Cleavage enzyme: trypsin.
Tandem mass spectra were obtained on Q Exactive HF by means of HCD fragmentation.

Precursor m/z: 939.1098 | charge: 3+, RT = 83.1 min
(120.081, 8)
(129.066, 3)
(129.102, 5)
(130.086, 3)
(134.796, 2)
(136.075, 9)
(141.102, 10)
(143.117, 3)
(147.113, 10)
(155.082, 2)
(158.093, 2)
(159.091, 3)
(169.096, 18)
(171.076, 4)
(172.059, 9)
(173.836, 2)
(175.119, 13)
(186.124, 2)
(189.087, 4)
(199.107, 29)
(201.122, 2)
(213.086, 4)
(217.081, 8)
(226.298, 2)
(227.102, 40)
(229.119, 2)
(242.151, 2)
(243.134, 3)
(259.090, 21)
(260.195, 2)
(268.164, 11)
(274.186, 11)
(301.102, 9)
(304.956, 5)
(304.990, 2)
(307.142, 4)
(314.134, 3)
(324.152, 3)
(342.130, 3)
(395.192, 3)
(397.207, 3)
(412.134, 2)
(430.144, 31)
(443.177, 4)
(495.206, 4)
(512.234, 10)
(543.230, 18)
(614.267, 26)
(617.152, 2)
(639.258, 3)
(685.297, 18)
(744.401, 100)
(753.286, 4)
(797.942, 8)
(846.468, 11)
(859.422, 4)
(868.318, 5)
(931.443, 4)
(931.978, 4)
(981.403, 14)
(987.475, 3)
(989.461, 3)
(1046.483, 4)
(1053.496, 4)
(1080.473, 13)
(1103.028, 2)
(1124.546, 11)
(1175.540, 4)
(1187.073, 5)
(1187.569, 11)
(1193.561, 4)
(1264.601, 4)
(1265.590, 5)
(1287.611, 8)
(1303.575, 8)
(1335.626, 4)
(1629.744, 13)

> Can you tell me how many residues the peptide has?
Number of residues: 24.

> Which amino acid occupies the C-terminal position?
Arginine, symbol R.

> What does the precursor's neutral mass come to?
Evaluating 3 × (m/z − 1.00728) gives 2814.308 Da.

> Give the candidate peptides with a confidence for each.
TDPEPAVEDIANYLYHQDPPFEVR, secure

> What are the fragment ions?
120.08 immonium F; 136.08 immonium Y; 158.09 y1-NH3; 175.12 y1; 189.09 a2; 217.08 b2; 268.16 internal-PAV; 274.19 y2; 314.13 b3; 324.15 internal-PEP; 342.13 internal-DPE; 395.19 internal-PEPA; 397.21 internal-EPAV; 443.18 b4; 512.23 internal-PAVED; 744.40 y6; 859.42 y7; 987.48 y8; 1053.50 y17++; 1103.03 y18++; 1124.55 y9; 1187.07 y20++; 1187.57 y20++ iso1; 1287.61 y10

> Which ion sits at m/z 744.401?
Identity of m/z 744.401: y6 - the last 6 residues (PPFEVR), charge 1+.

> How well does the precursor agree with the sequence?
The theoretical value, m/z 939.1118, yields a relative error of -2.2 ppm.

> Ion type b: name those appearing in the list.
b2, b3 and b4.

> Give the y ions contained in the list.
y1, y2, y6, y7, y8, y9, y10, y17, y18 and y20.